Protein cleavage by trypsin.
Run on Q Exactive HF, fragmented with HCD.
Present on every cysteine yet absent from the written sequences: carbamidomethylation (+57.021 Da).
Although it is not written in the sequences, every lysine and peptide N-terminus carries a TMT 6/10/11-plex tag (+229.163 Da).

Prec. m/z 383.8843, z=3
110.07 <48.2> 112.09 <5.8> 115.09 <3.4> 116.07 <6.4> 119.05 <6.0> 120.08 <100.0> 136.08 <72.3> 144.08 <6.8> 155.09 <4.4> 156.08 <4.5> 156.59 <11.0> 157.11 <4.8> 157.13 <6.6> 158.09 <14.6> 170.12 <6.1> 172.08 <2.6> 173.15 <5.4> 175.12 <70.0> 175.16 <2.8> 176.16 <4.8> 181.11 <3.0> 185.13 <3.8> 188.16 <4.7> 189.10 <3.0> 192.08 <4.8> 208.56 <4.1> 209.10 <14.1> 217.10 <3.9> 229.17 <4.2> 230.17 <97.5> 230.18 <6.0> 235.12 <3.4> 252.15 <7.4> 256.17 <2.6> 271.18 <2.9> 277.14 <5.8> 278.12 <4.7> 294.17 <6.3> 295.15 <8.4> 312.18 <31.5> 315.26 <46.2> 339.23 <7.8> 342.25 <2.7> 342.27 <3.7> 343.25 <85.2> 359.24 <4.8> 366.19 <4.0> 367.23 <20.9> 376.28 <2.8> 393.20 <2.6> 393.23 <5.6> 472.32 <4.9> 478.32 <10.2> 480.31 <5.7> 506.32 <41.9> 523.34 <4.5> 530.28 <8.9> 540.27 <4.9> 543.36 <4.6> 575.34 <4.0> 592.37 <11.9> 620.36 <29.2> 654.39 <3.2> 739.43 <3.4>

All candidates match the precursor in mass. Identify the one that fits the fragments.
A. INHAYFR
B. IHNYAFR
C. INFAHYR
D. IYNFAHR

Candidate D. Matched b and y ions per candidate: 2 for A, 3 for B, 2 for C and 7 for D.

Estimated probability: 95%
Annotated peaks: 175.12 y1, 312.18 y2, 156.59 y2^2+, 530.28 y4, 343.25 b1, 506.32 b2, 620.36 b3, 157.11 y1-H2O, 158.09 y1-NH3, 294.17 y2-H2O, 295.15 y2-NH3, 366.19 y3-NH3, 315.26 a1, 478.32 a2, 592.37 a3, 181.11 int. AH-CO, 209.10 int. AH, 110.07 imm(H), 112.09 imm(R-NH3), 120.08 imm(F), 136.08 imm(Y), 230.17 intact tag